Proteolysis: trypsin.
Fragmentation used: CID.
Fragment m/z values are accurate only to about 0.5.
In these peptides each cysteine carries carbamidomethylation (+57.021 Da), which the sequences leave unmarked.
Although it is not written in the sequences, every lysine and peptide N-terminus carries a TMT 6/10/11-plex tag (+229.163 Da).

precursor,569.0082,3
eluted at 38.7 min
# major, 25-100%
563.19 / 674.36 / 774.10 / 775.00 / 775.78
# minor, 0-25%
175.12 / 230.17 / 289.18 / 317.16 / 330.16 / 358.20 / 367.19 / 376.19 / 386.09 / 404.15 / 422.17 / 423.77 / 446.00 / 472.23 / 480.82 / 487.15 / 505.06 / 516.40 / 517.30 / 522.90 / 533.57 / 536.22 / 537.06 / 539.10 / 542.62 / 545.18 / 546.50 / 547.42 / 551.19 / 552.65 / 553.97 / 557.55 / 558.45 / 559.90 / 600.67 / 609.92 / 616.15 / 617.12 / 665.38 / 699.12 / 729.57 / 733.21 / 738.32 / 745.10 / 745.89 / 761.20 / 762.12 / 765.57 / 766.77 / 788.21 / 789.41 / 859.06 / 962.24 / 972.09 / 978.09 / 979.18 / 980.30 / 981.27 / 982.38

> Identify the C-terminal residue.
K (lysine).

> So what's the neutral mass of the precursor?
Evaluating 3 × (m/z − 1.00728) gives 1704.003 Da.

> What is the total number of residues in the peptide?
Number of residues: 8.

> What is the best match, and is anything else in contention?
QEEENIKK (prob. 0.99)

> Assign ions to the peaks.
{"376.19": "y1+", "367.19": "y2++", "423.77": "y3++", "480.82": "y4++", "545.18": "y5++", "609.92": "y6++", "674.36": "y7++", "487.15": "b2+", "616.15": "b3+", "745.10": "b4+", "665.38": "b7++ or y7-H2O++", "563.19": "parent-H2O+++", "617.12": "b3+ iso1"}

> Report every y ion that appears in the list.
y1, y2, y3, y4, y5, y6 and y7.